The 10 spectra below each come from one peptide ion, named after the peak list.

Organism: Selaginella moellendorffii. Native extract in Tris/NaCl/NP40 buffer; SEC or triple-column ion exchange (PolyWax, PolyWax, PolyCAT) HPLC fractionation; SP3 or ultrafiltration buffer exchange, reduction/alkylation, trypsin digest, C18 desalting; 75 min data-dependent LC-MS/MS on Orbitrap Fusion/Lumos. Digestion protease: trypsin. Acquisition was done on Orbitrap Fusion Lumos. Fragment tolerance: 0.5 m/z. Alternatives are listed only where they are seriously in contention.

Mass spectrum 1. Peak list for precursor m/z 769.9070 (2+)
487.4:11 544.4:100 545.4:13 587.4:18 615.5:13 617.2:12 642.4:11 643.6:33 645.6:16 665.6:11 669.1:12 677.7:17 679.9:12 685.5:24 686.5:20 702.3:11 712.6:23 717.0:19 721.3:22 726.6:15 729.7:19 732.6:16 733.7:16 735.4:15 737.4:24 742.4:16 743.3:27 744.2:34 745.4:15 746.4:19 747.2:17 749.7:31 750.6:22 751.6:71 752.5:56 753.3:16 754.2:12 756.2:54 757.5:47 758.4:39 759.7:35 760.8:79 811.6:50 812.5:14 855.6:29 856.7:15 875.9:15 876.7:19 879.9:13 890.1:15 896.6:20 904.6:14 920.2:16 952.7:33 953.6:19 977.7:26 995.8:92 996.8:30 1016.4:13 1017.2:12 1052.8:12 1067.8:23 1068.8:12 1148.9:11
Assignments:
487.4 → y5
544.4 → y6 +G
643.6 → y7 +V
855.6 → y9 +VL
952.7 → y10 +P
1067.8 → y11 +D
642.4 → y13(2+) +SE
587.4 → b6
896.6 → b9 +PVL
995.8 → b10 +V
977.7 → b10-18
760.8 → precursor-18(2+)
545.4 → y6+i
856.7 → y9+i
953.6 → y10+i
996.8 → b10+i
1068.8 → y11+i
What it could be:
  ALASEDPVLVGPGEGK: near certain
Explained intensity: 35% | Species: Selaginella moellendorffii | Observed mass: 1537.799 Da | Order not fixed by the main ion series: A1-A3, S4-E5, V8-L9, P12-K16

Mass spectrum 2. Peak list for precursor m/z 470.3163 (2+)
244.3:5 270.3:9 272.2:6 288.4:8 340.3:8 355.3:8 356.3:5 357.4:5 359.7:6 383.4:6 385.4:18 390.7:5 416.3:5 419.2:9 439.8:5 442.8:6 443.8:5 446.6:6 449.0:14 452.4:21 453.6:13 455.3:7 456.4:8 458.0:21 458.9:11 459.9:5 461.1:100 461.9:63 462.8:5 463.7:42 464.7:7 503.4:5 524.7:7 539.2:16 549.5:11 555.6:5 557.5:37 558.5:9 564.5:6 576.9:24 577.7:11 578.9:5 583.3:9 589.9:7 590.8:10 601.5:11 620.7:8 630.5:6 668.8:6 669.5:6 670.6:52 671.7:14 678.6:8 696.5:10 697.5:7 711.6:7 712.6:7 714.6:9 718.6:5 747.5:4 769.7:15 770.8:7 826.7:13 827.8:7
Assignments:
244.3 → y2 +PK
357.4 → y3 +L
557.5 → y5 +TV
670.6 → y6 +I
769.7 → y7 +V
385.4 → y7(2+)
826.7 → y8 +G
270.3 → b3 +LGV
383.4 → b4 +I
696.5 → b7 +TVL
340.3 → y3-17
678.6 → b7-18
461.1 → precursor-18(2+)
558.5 → y5+i
671.7 → y6+i
770.8 → y7+i
827.8 → y8+i
What it could be:
  LGVITVLPK: near certain
Explained intensity: 40% | Observed mass: 938.618 Da | Order not fixed by the main ion series: T5-V6, P8-K9

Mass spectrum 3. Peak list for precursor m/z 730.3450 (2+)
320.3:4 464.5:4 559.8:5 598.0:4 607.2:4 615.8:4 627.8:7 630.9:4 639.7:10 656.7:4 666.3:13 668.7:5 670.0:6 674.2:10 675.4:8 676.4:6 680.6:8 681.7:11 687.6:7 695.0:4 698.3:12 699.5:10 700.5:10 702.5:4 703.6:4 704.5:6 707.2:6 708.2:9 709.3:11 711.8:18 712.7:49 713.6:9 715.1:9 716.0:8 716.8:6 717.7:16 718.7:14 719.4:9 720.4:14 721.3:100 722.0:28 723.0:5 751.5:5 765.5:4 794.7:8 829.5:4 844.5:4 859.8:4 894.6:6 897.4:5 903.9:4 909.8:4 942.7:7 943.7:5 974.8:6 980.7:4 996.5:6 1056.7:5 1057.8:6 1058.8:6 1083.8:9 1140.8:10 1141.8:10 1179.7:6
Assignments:
794.7 → y7
909.8 → y8 +D
1083.8 → y10 +SS
1140.8 → y11 +G
639.7 → y12(2+) +H
320.3 → b3 +(pyro)-QAH
464.5 → b5 +GS
666.3 → b7 +SD
829.5 → b8 +Y
942.7 → b9 +I
721.3 → precursor-18(2+)
943.7 → b9+i
What it could be:
  (pyro)-QAHGSSDYILNGSK: near certain
Explained intensity: 29% | Observed mass: 1458.675 Da | Order not fixed by the main ion series: Q1-A2, L10-K14

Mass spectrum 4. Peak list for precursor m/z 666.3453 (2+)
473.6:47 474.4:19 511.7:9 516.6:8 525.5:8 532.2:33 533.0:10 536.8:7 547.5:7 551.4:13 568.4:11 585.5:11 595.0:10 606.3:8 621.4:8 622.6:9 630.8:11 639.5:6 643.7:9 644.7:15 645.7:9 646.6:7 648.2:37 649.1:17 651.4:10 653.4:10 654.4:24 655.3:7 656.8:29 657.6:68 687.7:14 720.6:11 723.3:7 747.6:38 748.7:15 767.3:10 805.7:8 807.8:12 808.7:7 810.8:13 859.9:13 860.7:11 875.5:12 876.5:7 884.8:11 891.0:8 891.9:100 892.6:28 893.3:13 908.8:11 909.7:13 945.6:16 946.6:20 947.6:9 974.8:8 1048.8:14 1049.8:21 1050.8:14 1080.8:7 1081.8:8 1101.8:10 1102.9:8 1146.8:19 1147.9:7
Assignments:
547.5 → y5
747.6 → y7 +SL
767.3 → b8-18
657.6 → precursor-18(2+)
748.7 → y7+i
What it could be:
  NAGDNISLDVVSK: very likely
Explained intensity: 14% | Species: Selaginella moellendorffii | Observed mass: 1330.676 Da | Order not fixed by the main ion series: N1-I6, S7-L8, D9-K13

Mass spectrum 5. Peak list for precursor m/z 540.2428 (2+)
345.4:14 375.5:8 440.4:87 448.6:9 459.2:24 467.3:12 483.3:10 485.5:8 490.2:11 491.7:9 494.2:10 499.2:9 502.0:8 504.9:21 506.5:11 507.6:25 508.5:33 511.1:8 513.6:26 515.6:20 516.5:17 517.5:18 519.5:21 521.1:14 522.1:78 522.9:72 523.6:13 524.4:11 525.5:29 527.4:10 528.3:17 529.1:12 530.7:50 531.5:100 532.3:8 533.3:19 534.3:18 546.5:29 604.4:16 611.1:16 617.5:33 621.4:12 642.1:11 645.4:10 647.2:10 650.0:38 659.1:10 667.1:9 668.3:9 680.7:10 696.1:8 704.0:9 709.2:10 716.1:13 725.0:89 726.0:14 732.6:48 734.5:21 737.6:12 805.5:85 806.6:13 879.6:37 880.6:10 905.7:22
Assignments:
345.4 → y3 +AVR
546.5 → y5 +SN
617.5 → y6 +A
732.6 → y7 +D
879.6 → y8 +M(ox)
440.4 → y8(2+)
621.4 → b6
531.5 → precursor-18(2+)
880.6 → y8+i
What it could be:
  AEM(ox)DASNAVR: near certain
Explained intensity: 25% | Species: Selaginella moellendorffii | Observed mass: 1078.471 Da | Order not fixed by the main ion series: A1-E2, A8-R10

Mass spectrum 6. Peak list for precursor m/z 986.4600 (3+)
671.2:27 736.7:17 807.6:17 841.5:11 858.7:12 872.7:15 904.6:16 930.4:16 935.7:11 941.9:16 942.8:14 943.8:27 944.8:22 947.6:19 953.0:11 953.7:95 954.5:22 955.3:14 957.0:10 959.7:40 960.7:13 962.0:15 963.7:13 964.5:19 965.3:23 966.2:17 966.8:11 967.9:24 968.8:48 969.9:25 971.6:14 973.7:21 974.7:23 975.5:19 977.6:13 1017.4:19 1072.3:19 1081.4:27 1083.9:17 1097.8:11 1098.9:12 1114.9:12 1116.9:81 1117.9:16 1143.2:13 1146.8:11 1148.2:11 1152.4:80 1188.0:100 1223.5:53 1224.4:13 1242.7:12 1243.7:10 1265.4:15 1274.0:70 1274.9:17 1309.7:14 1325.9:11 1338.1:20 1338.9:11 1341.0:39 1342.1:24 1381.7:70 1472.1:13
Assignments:
872.7 → y8
1341.0 → y12
858.7 → y15(2+) +EDM
959.7 → y17(2+) +SD
1081.4 → y19(2+) +QD
1116.9 → y20(2+) +A
1152.4 → y21(2+) +A
1188.0 → y22(2+) +A
1223.5 → y23(2+) +A
1274.0 → y24(2+) +T
953.7 → y28(3+)
1242.7 → b14
1342.1 → y12+i
What it could be:
  VPSGATAAAAQDSDEDMPELEELSGNKPK: near certain
Explained intensity: 42% | Species: Selaginella moellendorffii | Observed mass: 2956.358 Da | Order not fixed by the main ion series: P2-A5, Q11-D12, S13-D14, E15-M17, P18-E21, E22-K29

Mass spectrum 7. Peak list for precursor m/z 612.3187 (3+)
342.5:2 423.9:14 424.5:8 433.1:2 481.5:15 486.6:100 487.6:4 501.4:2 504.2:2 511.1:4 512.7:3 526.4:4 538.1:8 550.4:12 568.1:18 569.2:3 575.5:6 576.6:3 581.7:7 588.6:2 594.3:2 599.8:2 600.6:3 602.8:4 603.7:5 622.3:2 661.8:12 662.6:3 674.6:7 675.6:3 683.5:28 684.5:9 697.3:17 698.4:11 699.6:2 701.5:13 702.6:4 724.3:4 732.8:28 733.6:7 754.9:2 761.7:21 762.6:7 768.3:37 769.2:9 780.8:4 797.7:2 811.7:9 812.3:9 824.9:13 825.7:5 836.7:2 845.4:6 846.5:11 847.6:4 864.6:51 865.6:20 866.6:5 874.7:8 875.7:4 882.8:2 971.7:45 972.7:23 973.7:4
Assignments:
575.5 → y4
674.6 → y5 +V
761.7 → y6 +S
874.7 → y7 +I
971.7 → y8 +P
486.6 → y8(2+)
568.1 → y9(2+) +Y
501.4 → b4
701.5 → b6 +IS
864.6 → b7 +Y
481.5 → b8(2+) +P
538.1 → b9(2+) +I
732.8 → y12-18(2+)
683.5 → b6-18
846.5 → b7-18
423.9 → b7-18(2+)
576.6 → y4+i
675.6 → y5+i
684.5 → b6-18+i
702.6 → b6+i
762.6 → y6+i
847.6 → b7-18+i
865.6 → b7+i
875.7 → y7+i
972.7 → y8+i
What it could be:
  HSEFISYPISVWIEK: near certain
Explained intensity: 65% | Observed mass: 1833.934 Da | Order not fixed by the main ion series: H1-F4, I5-S6, W12-K15

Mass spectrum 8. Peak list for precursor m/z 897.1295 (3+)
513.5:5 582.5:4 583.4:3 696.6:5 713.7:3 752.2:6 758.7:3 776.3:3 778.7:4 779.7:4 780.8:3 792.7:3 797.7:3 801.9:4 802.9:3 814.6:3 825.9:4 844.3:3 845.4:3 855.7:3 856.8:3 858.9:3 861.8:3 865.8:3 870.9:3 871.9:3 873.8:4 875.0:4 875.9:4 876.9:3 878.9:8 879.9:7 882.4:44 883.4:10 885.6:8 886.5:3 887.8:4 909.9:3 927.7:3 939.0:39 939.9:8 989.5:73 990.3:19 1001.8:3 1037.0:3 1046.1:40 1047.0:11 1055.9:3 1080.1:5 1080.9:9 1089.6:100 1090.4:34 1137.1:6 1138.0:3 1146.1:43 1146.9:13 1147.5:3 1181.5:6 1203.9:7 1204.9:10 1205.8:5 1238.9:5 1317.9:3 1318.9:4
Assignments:
882.4 → y16(2+)
939.0 → y17(2+) +L
989.5 → y18(2+) +T
1146.1 → y21(2+) +LSL
814.6 → b8
What it could be:
  VDNALSLTLPLDAATNRDEVAAYEK: very likely
Explained intensity: 31% | Observed mass: 2688.367 Da | Order not fixed by the main ion series: V1-A4, L5-L7, P10-K25

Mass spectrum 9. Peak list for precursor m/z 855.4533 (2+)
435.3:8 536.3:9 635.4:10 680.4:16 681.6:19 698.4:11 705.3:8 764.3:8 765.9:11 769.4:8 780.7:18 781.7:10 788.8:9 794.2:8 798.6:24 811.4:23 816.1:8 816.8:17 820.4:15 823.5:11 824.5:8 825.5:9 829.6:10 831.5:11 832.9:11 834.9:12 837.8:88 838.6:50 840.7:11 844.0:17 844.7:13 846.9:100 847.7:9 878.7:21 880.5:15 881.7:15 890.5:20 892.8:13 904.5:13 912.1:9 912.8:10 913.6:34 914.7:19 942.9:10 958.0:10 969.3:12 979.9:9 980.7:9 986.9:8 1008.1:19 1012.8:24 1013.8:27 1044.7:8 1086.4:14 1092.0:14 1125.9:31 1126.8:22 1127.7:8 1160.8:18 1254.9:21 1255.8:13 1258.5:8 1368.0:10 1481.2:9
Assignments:
435.3 → y5
635.4 → y7 +VT
798.6 → y8 +Y
913.6 → y9 +D
1012.8 → y10 +V
1125.9 → y11 +L
1254.9 → y12 +E
1368.0 → y13 +L
912.8 → b8
681.6 → b6-17
780.7 → b7-17
846.9 → precursor-18(2+)
781.7 → b7-17+i
914.7 → y9+i
1126.8 → y11+i
1255.8 → y12+i
What it could be:
  QTLLELVDYVTSGSGK: near certain
Explained intensity: 35% | Observed mass: 1708.892 Da | Order not fixed by the main ion series: Q1-L3, V10-T11, S12-K16

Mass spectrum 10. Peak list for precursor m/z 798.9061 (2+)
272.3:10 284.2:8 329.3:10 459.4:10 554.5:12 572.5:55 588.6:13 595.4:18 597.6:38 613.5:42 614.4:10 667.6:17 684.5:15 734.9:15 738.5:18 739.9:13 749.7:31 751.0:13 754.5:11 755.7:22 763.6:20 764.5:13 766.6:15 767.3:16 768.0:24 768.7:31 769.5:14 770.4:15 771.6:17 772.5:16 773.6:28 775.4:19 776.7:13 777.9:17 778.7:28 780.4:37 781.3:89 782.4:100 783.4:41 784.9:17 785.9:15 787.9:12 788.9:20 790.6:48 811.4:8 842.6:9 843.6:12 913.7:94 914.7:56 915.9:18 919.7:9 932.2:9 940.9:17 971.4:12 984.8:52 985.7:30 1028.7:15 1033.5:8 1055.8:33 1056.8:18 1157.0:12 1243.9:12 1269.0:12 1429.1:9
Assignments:
329.3 → y3 +PGR
588.6 → y6 +TSA
913.7 → y9 +PVE
984.8 → y10 +A
1055.8 → y11 +A
1157.0 → y12 +T
1243.9 → y13 +S
1429.1 → y15 +AN
613.5 → b7
684.5 → b8 +A
595.4 → b7-18
667.6 → b8-17
763.6 → b9-18 or y16(2+)
614.4 → b7+i
914.7 → y9+i
985.7 → y10+i
1056.8 → y11+i
What it could be:
  APANSTAAPVETSAPGR: near certain
Explained intensity: 31% | Species: Selaginella moellendorffii | Observed mass: 1595.798 Da | Order not fixed by the main ion series: A1-P2, A3-N4, P9-E11, T12-A14, P15-R17